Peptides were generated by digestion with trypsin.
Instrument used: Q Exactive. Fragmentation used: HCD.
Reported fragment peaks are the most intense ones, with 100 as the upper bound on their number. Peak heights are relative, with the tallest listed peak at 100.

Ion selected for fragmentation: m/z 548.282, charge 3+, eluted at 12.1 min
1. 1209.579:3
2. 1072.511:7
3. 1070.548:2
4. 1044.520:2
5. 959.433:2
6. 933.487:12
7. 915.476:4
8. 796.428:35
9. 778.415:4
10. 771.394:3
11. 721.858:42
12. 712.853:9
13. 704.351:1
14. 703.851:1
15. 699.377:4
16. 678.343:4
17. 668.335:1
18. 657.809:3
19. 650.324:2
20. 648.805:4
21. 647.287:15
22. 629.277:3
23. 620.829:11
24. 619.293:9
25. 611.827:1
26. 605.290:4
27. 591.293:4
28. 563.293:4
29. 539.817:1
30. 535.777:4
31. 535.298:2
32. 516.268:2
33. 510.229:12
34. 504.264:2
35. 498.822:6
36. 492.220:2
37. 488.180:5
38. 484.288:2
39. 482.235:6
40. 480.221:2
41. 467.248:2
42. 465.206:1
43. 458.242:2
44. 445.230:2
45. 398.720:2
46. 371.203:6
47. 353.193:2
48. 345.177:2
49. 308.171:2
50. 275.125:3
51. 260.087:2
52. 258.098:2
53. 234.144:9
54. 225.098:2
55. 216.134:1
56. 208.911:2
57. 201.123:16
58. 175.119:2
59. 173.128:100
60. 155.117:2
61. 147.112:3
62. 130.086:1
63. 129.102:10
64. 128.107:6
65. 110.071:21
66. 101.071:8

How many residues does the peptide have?
Number of residues: 15.

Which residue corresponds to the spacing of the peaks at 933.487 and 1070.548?
A gap of 137.061 fits histidine (H), residue mass 137.059.

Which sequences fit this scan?
TVSDGLHHPSQLHSK
Reliability: 0.99
Other possibilities: -

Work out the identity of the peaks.
101.071 -> Imm-Q, 110.071 -> Imm-H, 129.102 -> y1-H2O, 130.086 -> y1-NH3, 147.112 -> y1, 173.128 -> a2, 201.123 -> b2, 216.134 -> y2-H2O, 225.098 -> int HS, 234.144 -> y2, 260.087 -> int SDG, 275.125 -> int HH, 308.171 -> int GLH, 353.193 -> y3-H2O, 371.203 -> y3, 398.720 -> y7++, 445.230 -> int GLHH, 458.242 -> y8-H2O++, 467.248 -> y8++, 484.288 -> y4, 535.777 -> y9++, 563.293 -> int PSQLH, 611.827 -> y11-H2O++, 620.829 -> y11++, 650.324 -> int PSQLHS, 678.343 -> y12++, 699.377 -> y6, 712.853 -> y13-H2O++, 721.858 -> y13++, 771.394 -> y14++, 778.415 -> y7-H2O, 796.428 -> y7, 915.476 -> y8-H2O, 933.487 -> y8, 1070.548 -> y9